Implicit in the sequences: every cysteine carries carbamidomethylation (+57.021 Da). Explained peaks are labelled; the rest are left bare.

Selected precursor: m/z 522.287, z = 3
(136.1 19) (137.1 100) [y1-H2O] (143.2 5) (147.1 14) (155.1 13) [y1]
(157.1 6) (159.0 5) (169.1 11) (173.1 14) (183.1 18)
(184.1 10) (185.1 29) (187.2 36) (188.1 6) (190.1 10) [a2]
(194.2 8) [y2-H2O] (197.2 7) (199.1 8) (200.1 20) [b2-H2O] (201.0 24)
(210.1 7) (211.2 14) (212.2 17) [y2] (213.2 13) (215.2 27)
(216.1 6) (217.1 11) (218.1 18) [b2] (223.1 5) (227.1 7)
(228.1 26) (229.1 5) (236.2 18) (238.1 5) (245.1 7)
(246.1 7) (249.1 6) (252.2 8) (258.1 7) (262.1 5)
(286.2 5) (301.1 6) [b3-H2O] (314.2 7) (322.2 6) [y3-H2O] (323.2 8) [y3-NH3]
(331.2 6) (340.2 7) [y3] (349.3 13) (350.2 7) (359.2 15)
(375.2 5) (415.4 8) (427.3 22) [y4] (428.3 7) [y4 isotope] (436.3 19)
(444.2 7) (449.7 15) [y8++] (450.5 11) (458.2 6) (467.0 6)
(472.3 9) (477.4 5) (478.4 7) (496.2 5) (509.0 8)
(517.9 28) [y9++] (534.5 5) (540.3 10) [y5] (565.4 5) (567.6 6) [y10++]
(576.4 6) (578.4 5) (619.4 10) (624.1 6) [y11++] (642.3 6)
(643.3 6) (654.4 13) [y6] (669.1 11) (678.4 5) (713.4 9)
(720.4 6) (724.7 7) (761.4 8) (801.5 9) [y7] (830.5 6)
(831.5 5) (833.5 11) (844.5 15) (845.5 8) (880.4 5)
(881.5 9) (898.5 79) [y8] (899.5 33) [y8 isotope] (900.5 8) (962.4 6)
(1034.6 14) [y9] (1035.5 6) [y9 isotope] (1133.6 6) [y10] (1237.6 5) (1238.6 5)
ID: GCTIVK[Label:13C(6)15N(2)]PFNLSQGK[Label:13C(6)15N(2)]
Estimated confidence: 0.99
Alternative assignments: -
Modified residues: a heavy SILAC label on K6 and a heavy SILAC label on K14; Molecular formula: C56[13C]12H113N15[15N]4O20S; Explained intensity: 39%; Source protein: Targeting protein for Xklp2 (TPX2, Q9ULW0); Organism: Homo sapiens; Observed mass: 1563.839 Da; Order taken from the database: G1-C2

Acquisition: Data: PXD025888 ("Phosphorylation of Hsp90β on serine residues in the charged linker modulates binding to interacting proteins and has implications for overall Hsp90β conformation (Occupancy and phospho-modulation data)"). Material from Homo sapiens was analysed. Spectra from Orbitrap Fusion. Expect fragment mass errors of up to 0.5 m/z.